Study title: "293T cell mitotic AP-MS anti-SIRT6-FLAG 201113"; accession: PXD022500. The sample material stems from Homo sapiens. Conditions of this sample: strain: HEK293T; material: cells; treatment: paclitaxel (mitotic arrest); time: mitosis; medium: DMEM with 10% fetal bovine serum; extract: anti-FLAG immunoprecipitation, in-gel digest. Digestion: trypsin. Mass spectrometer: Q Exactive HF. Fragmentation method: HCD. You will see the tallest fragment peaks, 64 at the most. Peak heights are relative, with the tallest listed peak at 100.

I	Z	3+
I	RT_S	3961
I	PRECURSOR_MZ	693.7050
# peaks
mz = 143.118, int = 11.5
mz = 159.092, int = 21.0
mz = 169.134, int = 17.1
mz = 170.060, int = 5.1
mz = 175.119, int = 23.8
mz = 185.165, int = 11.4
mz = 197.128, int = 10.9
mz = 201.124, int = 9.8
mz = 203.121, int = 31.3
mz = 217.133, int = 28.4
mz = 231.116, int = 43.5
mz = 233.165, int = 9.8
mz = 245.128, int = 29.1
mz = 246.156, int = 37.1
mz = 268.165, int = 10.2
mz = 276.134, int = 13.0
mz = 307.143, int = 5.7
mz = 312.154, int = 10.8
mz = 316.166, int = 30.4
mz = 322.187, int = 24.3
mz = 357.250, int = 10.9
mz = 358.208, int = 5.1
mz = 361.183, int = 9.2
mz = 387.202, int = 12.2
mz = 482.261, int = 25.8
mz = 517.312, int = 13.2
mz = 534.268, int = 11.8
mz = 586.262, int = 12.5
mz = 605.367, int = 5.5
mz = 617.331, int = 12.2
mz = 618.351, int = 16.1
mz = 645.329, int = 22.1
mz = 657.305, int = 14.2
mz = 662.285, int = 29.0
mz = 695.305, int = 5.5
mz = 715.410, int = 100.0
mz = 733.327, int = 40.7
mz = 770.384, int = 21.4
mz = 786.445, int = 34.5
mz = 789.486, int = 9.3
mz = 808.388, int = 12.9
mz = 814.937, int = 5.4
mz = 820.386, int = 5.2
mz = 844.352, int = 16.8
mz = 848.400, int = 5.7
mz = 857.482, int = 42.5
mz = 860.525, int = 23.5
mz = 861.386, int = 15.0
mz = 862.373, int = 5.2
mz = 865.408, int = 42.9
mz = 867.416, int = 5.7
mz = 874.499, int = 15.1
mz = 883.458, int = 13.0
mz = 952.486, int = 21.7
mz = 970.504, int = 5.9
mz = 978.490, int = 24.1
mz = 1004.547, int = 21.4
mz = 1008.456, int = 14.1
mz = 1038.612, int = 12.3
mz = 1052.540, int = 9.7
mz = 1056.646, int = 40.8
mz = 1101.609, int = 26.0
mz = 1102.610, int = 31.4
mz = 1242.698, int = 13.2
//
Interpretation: [+57.0215]-LPVDYYGIPFAAPTALASR (75%); or none of these (25%)
Precursor neutral mass: 2078.093 Da
Assignments: y7 = 715.410 | b7 = 865.408 | y9 = 857.482 | y8 = 786.445 | y11 iso1 = 1102.610 | int PFA = 316.166 | int PF = 245.128 | int PF-28 = 217.133 | y11 = 1101.609 | b4 = 482.261 | b8 = 978.490 | y1 = 175.119 | b5 = 645.329 | y10 = 1004.547 | int PV-28 = 169.134 | y6 = 618.351 | y5 = 517.312 | b6 = 808.388 | a5 = 617.331 | int PFAA = 387.202 | a1 = 143.118 | int PV = 197.128 | int PVD = 312.154 | b2 = 268.165 | int PVDYYG = 695.305 | y7^2+ = 358.208